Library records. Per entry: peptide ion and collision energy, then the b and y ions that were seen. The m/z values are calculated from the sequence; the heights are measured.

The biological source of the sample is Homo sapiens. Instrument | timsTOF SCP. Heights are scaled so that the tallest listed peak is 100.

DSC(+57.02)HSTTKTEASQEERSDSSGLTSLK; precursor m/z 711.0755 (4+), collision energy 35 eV
347.229|100 y3
454.240|79 y9²⁺
509.717|68 b9²⁺
574.238|61 b10²⁺
587.188|43 b5
640.328|63 y12²⁺
653.272|60 b12²⁺
688.236|29 b6
781.823|84 b14²⁺
792.446|36 y8
847.913|55 y16²⁺
907.473|44 y9
912.435|19 y17²⁺
917.378|43 b8

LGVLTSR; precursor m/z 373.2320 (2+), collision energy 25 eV
270.181|37 b3
363.199|13 y3
476.283|35 y4
575.351|26 y5
632.373|100 y6

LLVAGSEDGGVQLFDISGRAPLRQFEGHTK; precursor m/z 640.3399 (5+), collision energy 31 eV
248.160|69 y2
326.244|100 b3
397.281|50 b4
442.241|38 y4
541.334|23 b6
571.283|44 y5
606.828|69 y10²⁺
670.377|51 b7
785.404|36 b8
848.966|62 y15²⁺
899.447|17 b10
906.479|46 y16²⁺
980.013|54 y17²⁺
998.515|21 b11
1036.555|57 y18²⁺
1100.585|40 y19²⁺

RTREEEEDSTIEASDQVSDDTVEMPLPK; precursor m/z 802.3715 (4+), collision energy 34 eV
244.166|26 y2
407.231|64 y7²⁺
454.302|84 y4
457.754|100 y8²⁺
465.717|44 b7²⁺
585.343|26 y5
616.297|70 y11²⁺
617.271|46 b10²⁺
665.832|78 y12²⁺
673.813|75 b11²⁺
714.385|40 y6
729.861|71 y13²⁺
738.334|17 b12²⁺
773.853|73 b13²⁺
787.374|33 y14²⁺
801.385|58 b6
813.454|32 y7
817.369|67 b14²⁺
874.882|42 b15²⁺
914.502|12 y8
938.911|64 b16²⁺
987.472|13 y18²⁺
988.446|27 b17²⁺
1029.529|52 y9
1031.962|36 b18²⁺
1144.555|29 y10
1231.588|40 y11
1247.047|54 b22²⁺
1311.568|44 b23²⁺

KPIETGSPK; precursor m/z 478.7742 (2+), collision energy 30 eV
226.155|42 b2
244.166|66 y2
468.282|10 b4
618.309|39 y6
626.351|31 b6
713.383|100 b7
731.393|59 y7
810.436|45 b8
828.446|21 y8

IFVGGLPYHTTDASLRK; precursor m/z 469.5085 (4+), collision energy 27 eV
474.271|37 b5
503.330|87 y4
514.778|100 y9²⁺
574.367|89 y5
596.309|95 y10²⁺
644.836|59 y11²⁺
689.394|25 y6
701.378|66 y12²⁺
729.889|97 y13²⁺
758.399|88 y14²⁺
790.442|8 y7
807.934|18 y15²⁺
891.489|36 y8
1028.548|66 y9

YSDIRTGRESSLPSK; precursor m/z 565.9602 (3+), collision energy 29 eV
331.198|85 y3
583.283|17 b10²⁺
626.799|45 b11²⁺
665.875|47 y12²⁺
683.341|100 b12²⁺
723.389|58 y13²⁺
731.868|71 b13²⁺
775.384|55 b14²⁺

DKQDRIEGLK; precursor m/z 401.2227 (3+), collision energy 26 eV
244.111|42 b4²⁺
317.218|53 y3
358.227|59 y6²⁺
372.188|35 b3
378.704|77 b6²⁺
415.740|100 y7²⁺
443.225|71 b7²⁺
446.261|32 y4
479.769|51 y8²⁺
643.316|11 b5
942.464|34 b8
958.532|37 y8

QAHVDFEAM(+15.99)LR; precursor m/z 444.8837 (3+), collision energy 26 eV
276.132|80 b5²⁺
288.203|62 y2
337.162|29 b3
435.238|33 y3
506.276|53 y4
551.257|100 b5
635.318|13 y5
698.326|41 b6
782.387|67 y6
897.413|20 y7
996.482|46 y8

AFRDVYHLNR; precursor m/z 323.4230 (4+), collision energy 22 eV
270.156|99 y4²⁺
289.162|100 y2
351.688|96 y5²⁺
401.222|83 y6²⁺
402.246|58 y3
539.305|73 y4
589.309|67 b5
702.368|49 y5
752.373|39 b6

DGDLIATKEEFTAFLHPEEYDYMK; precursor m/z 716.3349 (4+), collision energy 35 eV
288.083|74 b3
401.167|65 b4
441.217|54 y3
514.251|90 b5
556.244|21 y4
585.288|68 b6
719.307|54 y5
822.374|83 y13²⁺
960.430|97 y15²⁺
1024.951|100 y16²⁺

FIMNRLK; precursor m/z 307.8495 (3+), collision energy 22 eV
260.197|44 y2
331.194|87 y5²⁺
387.736|77 y6²⁺
392.200|55 b3
416.298|32 y3
530.341|100 y4
661.381|56 y5

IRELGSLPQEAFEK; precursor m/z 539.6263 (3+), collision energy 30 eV
276.155|22 y2
385.232|20 b7²⁺
399.235|16 b3
423.224|15 y3
424.711|100 y7²⁺
481.253|15 y8²⁺
494.261|20 y4
512.319|24 b4
569.341|28 b5
623.304|37 y5
656.373|61 b6
751.362|24 y6
752.394|9 y13²⁺
769.457|21 b7
848.415|29 y7
1194.648|10 b11